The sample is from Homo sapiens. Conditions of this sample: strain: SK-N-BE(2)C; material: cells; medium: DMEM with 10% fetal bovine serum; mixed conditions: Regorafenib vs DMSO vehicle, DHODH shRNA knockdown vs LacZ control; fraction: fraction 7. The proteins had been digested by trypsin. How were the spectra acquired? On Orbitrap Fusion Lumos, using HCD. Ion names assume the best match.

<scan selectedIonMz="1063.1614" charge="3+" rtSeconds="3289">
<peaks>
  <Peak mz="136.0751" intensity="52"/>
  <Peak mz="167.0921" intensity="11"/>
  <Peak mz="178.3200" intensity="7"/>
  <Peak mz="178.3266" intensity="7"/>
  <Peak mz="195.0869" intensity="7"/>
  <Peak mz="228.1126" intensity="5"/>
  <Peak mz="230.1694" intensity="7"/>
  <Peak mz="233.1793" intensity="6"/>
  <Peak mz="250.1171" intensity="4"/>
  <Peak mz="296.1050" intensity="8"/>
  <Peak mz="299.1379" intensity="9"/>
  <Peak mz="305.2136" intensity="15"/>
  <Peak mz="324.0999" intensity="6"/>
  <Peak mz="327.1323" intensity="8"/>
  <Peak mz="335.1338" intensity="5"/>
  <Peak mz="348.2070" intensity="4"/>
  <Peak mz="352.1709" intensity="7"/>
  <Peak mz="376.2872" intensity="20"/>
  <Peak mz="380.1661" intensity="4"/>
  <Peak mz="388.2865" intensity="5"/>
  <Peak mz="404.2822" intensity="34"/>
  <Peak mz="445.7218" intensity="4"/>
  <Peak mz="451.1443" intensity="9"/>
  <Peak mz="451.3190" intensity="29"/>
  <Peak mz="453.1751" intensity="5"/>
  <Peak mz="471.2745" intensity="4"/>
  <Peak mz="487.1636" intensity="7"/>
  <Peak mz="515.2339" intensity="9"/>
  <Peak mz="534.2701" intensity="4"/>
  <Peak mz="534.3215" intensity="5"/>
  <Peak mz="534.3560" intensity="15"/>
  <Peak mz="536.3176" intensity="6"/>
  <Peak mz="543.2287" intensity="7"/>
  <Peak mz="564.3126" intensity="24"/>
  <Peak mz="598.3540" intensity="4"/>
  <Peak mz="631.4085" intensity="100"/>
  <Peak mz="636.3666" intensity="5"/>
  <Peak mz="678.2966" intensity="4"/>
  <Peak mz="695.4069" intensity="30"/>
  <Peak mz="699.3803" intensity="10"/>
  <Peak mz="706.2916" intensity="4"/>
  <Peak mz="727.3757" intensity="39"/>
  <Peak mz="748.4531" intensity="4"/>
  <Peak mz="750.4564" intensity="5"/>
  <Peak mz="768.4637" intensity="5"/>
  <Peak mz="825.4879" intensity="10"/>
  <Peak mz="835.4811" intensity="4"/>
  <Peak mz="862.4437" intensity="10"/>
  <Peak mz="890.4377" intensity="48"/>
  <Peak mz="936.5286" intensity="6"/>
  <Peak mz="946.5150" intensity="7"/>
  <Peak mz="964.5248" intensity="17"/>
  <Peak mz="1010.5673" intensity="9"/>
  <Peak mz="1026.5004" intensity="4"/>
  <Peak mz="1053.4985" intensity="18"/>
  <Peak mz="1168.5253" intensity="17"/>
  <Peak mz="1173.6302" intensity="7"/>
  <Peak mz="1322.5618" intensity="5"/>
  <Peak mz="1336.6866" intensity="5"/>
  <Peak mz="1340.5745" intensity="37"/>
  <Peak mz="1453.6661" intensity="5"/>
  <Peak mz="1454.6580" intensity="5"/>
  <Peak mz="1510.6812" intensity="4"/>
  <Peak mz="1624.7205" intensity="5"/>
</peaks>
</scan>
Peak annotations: y1 +K[TMTpro] = 451.3190; y2 +M[Oxidation] = 598.3540; y3 +P = 695.4069; y3^2 = 348.2070; b1 +[TMTpro]-V = 404.2822; b2 +C[Carbamidomethyl] = 564.3126; b3 +Y = 727.3757; b4 +Y = 890.4377; b5 +Y = 1053.4985; b6 +D = 1168.5253; b8 +GD = 1340.5745; b9 +I = 1453.6661; b10 +G = 1510.6812; b11 +N = 1624.7205; y2-CH4SO = 534.3560; y3-CH4SO = 631.4085; y4-CH4SO = 768.4637; y5-CH4SO = 825.4879; y7-CH4SO = 1010.5673; y8-CH4SO = 1173.6302; y9-CH4SO = 1336.6866; b8-H2O = 1322.5618; a1 = 376.2872; a2 = 536.3176; a3 = 699.3803; a4 = 862.4437; int GH-CO = 167.0921; int GH = 195.0869; int C[Carbamidomethyl]Y-CO = 296.1050; int YY-CO = 299.1379; int C[Carbamidomethyl]Y = 324.0999; int YY = 327.1323; int GNY = 335.1338; int GQGH = 380.1661; int YDGD = 451.1443; int C[Carbamidomethyl]YY = 487.1636; imm Y = 136.0751; tag ion = 305.2136; b9 iso1 = 1454.6580
Possible peptides:
* [TMTpro]-VC[Carbamidomethyl]YYYDGDIGNYYYGQGHPM[Oxidation]K[TMTpro], confident, 98%
Modifications: a TMTpro tag on the N-terminus, carbamidomethylation on C2, oxidation on M20 and a TMTpro tag on K21
Error: -2.8 ppm
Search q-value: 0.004
Source protein: Histone deacetylase 2 (HDAC2, Q92769)
Position in protein: 12-32
Taxon: Homo sapiens
Order taken from the database: G7-D8, Y12-H18